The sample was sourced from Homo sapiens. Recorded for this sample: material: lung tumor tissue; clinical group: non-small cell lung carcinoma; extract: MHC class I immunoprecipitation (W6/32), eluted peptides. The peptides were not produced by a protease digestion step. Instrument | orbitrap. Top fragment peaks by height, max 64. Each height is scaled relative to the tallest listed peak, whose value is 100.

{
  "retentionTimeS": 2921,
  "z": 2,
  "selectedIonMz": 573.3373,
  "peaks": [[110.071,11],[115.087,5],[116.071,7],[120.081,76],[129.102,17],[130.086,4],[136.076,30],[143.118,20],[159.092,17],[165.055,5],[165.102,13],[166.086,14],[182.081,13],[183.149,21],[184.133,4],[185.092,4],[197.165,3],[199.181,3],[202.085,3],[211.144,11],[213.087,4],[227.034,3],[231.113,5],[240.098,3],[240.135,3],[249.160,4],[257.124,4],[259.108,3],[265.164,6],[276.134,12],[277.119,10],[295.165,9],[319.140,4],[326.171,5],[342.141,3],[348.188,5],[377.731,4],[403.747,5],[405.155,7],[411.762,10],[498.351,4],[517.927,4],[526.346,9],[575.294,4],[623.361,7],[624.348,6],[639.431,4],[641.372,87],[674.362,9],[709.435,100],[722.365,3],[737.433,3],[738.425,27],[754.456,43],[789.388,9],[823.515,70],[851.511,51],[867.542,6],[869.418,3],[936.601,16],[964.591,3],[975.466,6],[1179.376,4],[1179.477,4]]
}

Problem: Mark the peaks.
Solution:
mz,ion
182.081,y1 +Y
295.165,y2 +L
526.346,b4
641.372,b5 +D
738.425,b6 +P
851.511,b7 +L
964.591,b8 +L
623.361,b5-H2O
624.348,b5-NH3
498.351,a4
823.515,a7
936.601,a8
326.171,internal-IDP
136.076,imm Y

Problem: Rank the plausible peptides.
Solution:
#1 RQKIDPLLY [99%]
Looks chimeric with: AVWDVGSHFK (2+, m/z 573.29): y5 575.294, y6 674.362, y7 789.388, y8 975.466